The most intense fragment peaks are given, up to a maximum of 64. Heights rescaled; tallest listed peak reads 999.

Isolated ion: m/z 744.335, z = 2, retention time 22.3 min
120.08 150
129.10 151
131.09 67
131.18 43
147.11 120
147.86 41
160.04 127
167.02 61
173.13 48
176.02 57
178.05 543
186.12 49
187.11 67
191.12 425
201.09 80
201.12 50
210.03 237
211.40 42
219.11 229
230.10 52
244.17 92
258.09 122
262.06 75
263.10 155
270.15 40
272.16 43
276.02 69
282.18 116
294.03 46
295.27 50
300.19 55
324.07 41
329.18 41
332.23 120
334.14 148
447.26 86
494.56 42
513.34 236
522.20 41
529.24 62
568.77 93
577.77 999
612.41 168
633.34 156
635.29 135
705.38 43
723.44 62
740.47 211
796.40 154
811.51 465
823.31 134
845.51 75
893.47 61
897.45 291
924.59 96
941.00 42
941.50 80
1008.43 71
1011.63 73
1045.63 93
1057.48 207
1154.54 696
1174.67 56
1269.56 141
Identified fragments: immonium F (120.08); y1-H2O (129.10); y1 (147.11); internal GK (186.12); a2 (191.12); b2 (219.11); internal PC[+57.0215]-CO (230.10); internal PC[+57.0215] (258.09); internal FD (263.10); y3 (332.23); b3 (334.14); y4 (447.26); internal PC[+57.0215]TY (522.20); y8^2 (529.24); y9-H2O^2 (568.77); y9^2 (577.77); y5 (633.34); y10^2 (635.29); y6 (796.40); internal PC[+57.0215]TYWD (823.31); y7 (897.45); y8 (1057.48); y9 (1154.54); y10 (1269.56)
ID: AFDPC[+57.0215]TYWDGKK
How sure: high, 99%
Bond coverage: 9 of 11
Source protein: Hydrazine synthase subunit alpha (kuste2861, Q1Q0T2)
Organism: Kuenenia stuttgartiensis
Termini: one end was not made by the enzyme

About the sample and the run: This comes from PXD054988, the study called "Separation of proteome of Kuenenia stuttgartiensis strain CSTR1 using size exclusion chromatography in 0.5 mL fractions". Material from Candidatus Kuenenia stuttgartensis was analysed. Sample conditions: run type: fraction series; strain: CSTR1; material: cell extract; extract: size exclusion fraction F18 (0.5 mL); fraction: F18. The protease here was trypsin. The instrument in this experiment was Orbitrap Fusion; ions were fragmented by HCD.